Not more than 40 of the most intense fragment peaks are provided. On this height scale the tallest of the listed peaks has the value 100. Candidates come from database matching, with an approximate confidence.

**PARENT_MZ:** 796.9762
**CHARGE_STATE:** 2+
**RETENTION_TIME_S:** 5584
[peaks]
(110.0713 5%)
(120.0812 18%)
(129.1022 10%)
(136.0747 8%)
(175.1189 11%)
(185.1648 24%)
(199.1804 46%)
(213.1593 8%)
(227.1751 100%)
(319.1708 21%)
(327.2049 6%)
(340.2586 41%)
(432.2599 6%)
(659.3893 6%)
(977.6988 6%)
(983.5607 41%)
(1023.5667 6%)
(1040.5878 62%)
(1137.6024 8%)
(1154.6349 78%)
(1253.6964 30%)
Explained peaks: 175.1189 (y_1 +R), 319.1708 (y_3 +GS), 432.2599 (y_4 +L), 659.3893 (y_6 +NL), 983.5607 (y_9 +PNL), 1040.5878 (y_10 +G), 1154.6349 (y_11 +N), 1253.6964 (y_12 +V), 227.1751 (b_2 +IL), 340.2586 (b_3 +L), 1023.5667 (y_10-NH3), 1137.6024 (y_11-NH3), 199.1804 (a_2), 185.1648 (internal LV-CO), 213.1593 (internal LV), 327.2049 (internal LVN)
Shortlist:
1. ILLVNGPNLNLLGSR [confident, 99%]
Formula: C71H125N21O20; Precursor error: -2.0 ppm; Share of listed intensity explained: 91%; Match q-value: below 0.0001; Precursor neutral mass: 1591.938 Da; Residues whose order the peaks leave open: P7-L9, N10-L11, G13-S14

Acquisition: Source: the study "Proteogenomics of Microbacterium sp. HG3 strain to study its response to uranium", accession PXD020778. Taxonomy: Microbacterium sp. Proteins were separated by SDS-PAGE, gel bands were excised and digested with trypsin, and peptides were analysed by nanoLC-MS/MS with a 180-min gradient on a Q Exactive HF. Conditions of this sample: strain: HG3. Enzyme used for proteolysis: trypsin. MS instrument: Q Exactive HF.